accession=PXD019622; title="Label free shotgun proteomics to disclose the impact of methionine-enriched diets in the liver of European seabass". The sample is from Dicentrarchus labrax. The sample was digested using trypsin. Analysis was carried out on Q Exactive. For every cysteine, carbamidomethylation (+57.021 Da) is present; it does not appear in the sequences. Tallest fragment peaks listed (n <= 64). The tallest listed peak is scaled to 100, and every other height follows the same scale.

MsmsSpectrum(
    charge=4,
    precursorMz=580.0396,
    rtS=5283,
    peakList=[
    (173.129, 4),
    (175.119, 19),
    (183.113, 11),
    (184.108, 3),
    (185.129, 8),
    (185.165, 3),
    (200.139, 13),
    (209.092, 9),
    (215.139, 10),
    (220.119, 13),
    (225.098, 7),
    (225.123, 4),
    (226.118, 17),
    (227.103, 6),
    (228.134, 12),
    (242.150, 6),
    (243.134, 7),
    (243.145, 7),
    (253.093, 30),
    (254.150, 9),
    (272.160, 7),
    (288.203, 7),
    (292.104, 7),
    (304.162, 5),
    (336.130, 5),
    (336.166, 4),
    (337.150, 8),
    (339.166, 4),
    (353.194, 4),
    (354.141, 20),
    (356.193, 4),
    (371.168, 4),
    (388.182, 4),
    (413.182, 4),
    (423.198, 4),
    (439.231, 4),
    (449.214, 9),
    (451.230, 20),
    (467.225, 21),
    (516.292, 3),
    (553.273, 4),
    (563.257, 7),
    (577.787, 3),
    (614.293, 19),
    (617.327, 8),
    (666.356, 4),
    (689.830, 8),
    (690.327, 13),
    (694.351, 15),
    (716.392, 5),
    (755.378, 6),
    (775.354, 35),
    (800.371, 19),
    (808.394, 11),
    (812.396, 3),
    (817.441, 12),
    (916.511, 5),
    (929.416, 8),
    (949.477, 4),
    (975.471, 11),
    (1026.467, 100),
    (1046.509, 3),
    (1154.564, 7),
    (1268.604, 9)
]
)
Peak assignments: 1026.467 y7, 253.093 b2, 467.225 b4, 354.141 b3, 451.230 y3, 175.119 y1, 614.293 y4, 800.371 y5, 226.118 y3++, 694.351 b6, 200.139 internal IN-CO, 690.327 y10-NH3++, 228.134 internal IN, 808.394 b7, 215.139 internal TI, 209.092 internal PE-H2O, 1268.604 y9, 449.214 b4-H2O, 689.830 y10-H2O++, 929.416 y6, 243.145 internal NK, 563.257 b5-H2O, 225.098 a2, 1154.564 y8, 227.103 internal PE, 242.150 internal LQ, 755.378 y11++, 336.130 b3-H2O, 304.162 y2, 339.166 b6-NH3++, 413.182 internal PEW, 666.356 a6, 439.231 a4, 356.193 internal NLQ, 812.396 y12++, 577.787 y8++
Interpretation: HDTININLQNKPEWYFER (confidence 99%)
PTMs: none
Formula: C105H153N29O31
Error: +0.2 ppm
Intensity explained: 70%
Taxon: Dicentrarchus labrax